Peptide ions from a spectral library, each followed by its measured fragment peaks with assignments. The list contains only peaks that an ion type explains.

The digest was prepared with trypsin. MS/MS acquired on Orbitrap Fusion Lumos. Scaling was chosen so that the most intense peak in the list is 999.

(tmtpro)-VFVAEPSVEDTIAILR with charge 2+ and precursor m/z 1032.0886
175.119 136 y1
271.177 52 y2-NH3
288.203 56 y2
305.214 225 tag ion
376.288 447 a1
404.283 999 b1
413.203 35 EPSV internal
472.323 56 y4
523.357 75 a2
528.230 62 PSVED internal
551.351 595 b2
585.408 41 y5
622.425 100 a3
650.419 525 b3
686.455 651 y6
721.457 359 b4
784.458 31 y7-NH3
801.481 145 y7
822.503 59 a5
850.499 584 b5
930.529 42 y8
1029.594 32 y9
1034.584 33 b7
1116.623 48 y10
1133.652 31 b8
1213.678 757 y11
1214.680 882 y11 13C
1342.720 145 y12
1343.723 218 y12 13C
1377.719 37 b10
1413.757 295 y13
1512.833 113 y14
1659.896 246 y15
Match probability: 99%

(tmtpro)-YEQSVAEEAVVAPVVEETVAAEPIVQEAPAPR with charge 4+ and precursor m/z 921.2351
169.133 125 PV-CO internal
197.128 113 PV internal
201.087 276 AE internal
211.144 84 PI internal
259.092 184 EE internal
296.196 134 PVV internal
312.119 120 AEE-H2O internal
330.129 349 AEE internal
425.239 148 PVVE internal
440.260 328 y4
468.279 135 b1
511.299 222 y5
539.306 111 y10++
554.284 155 PVVEE internal
597.319 163 b2
640.341 186 y6
655.330 89 PVVEET internal
708.353 79 b3-NH3
725.379 257 b3
768.398 184 y7
794.400 305 b4-H2O
812.409 411 b4
867.471 124 y8
883.481 81 a5
893.468 176 b5-H2O
911.478 798 b5
982.514 418 b6
1077.602 999 y10
1111.555 139 b7
1206.646 260 y11
1207.652 271 y11 13C
1240.598 83 b8
1277.678 301 y12
1311.639 159 b9
1348.719 395 y13
1410.713 110 b10
1447.795 107 y14
1448.791 131 y14 13C
1548.841 94 y15
Match probability: 99%

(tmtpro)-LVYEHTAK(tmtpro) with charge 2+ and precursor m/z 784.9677
418.298 602 b1
451.320 490 y1
517.366 999 b2
522.361 481 y2
623.406 456 y3
680.426 421 b3
760.464 479 y4
775.964 435 parent-H2O++
809.472 643 b4
Match probability: 99%

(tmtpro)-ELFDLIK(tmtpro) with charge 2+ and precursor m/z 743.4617
305.214 247 tag ion
376.186 61 LFD internal
406.262 77 a1
434.257 564 b1
451.319 972 y1
489.268 45 LFDL internal
519.345 76 a2
547.340 332 b2
564.404 406 y2
666.412 98 a3
677.486 550 y3
694.409 293 b3
734.460 69 parent-H2O++
792.513 241 y4
809.435 999 b4
894.524 42 a5
922.518 635 b5
939.581 213 y5
1007.603 62 a6
1035.603 455 b6
1052.658 191 y6
Match probability: 99%

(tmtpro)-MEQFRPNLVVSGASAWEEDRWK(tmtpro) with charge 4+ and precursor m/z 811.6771
159.091 274 immonium W
325.186 179 PNL internal
397.253 999 y3++
436.253 190 b1
451.320 539 y1
454.766 573 y4++
498.766 472 b5++
519.287 466 y5++
565.295 209 b2
637.400 368 y2
652.343 242 b8-NH3++
660.853 146 b8++
661.356 224 b8++ 13C
676.844 118 y7++
693.356 288 b3
710.389 197 b9++
710.890 273 b9++ 13C
759.922 273 b10++
776.470 118 y3-NH3
807.423 419 parent-NH3++++
807.670 241 parent-NH3++++ 13C
863.425 369 y12++
910.985 358 b14++
912.962 247 y13++
913.461 301 y13++ 13C
946.505 403 b15++
962.499 253 y14++
979.499 371 b5-NH3
1104.063 201 b17++
1124.586 395 y17++
1166.605 164 y6
1168.584 113 b18++
1226.094 296 b19++
Match probability: 99%

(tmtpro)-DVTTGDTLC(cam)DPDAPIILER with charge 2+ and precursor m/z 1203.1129
175.118 89 y1
304.159 25 y2
305.214 36 tag ion
324.227 39 PII internal
417.243 64 y3
420.240 366 b1
491.315 30 a2
494.258 35 PDAPI internal
519.308 163 b2
530.328 25 y4
620.356 136 b3
721.402 84 b4
740.465 102 y6
778.426 23 b5
811.501 733 y7
893.453 172 b6
909.506 20 y8-NH3
976.489 20 b7-H2O
994.497 71 b7
1006.551 29 y9-NH3
1023.581 999 y9
1107.578 75 b8
1138.612 39 y10
1194.096 19 parent-H2O++
1194.603 90 parent-NH3++
1298.635 41 y11
1299.633 47 y11 13C
1364.628 22 b10-H2O
1382.637 233 b10
1383.641 258 b10 13C
1512.766 58 y13
1513.761 99 y13 13C
1594.715 70 b12
1595.728 90 b12 13C
1684.829 32 y15
1785.861 23 y16
1886.920 22 y17
1985.970 31 y18
1986.970 65 y18 13C
Match probability: 99%